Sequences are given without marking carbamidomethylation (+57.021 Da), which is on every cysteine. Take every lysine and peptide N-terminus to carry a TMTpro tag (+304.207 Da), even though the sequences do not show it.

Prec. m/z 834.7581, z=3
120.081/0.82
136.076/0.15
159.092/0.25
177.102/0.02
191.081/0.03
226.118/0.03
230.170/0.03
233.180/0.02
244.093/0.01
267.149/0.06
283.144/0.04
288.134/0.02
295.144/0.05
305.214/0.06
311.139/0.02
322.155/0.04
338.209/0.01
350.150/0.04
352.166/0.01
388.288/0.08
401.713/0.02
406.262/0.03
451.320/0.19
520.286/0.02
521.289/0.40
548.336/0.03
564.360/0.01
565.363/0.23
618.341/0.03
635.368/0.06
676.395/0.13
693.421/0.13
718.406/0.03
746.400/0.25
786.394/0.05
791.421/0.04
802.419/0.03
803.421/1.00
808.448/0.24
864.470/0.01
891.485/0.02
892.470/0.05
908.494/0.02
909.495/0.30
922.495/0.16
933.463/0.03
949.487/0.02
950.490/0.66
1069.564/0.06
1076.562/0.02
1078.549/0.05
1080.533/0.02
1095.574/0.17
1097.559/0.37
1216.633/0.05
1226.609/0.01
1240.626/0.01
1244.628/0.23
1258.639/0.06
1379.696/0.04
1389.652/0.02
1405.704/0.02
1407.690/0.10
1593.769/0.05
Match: TDPQGFFFYWTDQNK 0.99
Mods: only the fixed ones | Chemical formula: C106[13C]14H166N22[15N]4O32 | Explained intensity: 94% | Bond coverage: 14 of 14 | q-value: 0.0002 | Taxon: Rattus norvegicus | Neutral mass: 2501.252 Da
Ions assigned: 120.081 [imm F] | 136.076 [imm Y] | 159.092 [imm W] | 226.118 [PQ internal] | 244.093 [DQ internal] | 267.149 [FF-CO internal] | 283.144 [FY-CO internal] | 288.134 [WT internal] | 295.144 [FF internal] | 305.214 [cleaved tag] | 311.139 [FY internal] | 322.155 [YW-CO internal] | 350.150 [YW internal] | 352.166 [GFF internal] | 406.262 [b1] | 451.320 [y1] | 521.289 [b2] | 548.336 [y2-NH3] | 565.363 [y2] | 618.341 [b3] | 676.395 [y3-NH3] | 693.421 [y3] | 718.406 [a4] | 746.400 [b4] | 786.394 [b5-NH3] | 791.421 [y4-NH3] | 803.421 [b5] | 808.448 [y4] | 891.485 [y5-H2O] | 892.470 [y5-NH3] | 909.495 [y5] | 922.495 [a6] | 933.463 [b6-NH3] | 950.490 [b6] | 1069.564 [a7] | 1078.549 [y6-NH3] | 1080.533 [b7-NH3] | 1095.574 [y6] | 1097.559 [b7] | 1216.633 [a8] | 1226.609 [b8-H2O] | 1240.626 [y7-H2O] | 1244.628 [b8] | 1258.639 [y7] | 1379.696 [a9] | 1405.704 [y8] | 1407.690 [b9] | 1593.769 [b10]

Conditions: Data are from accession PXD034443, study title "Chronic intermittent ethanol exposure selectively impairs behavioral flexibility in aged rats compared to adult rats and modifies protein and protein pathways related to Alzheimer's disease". The sample analysed here came from Rattus norvegicus. The proteins were cleaved with trypsin. Instrument for these spectra: Q Exactive HF.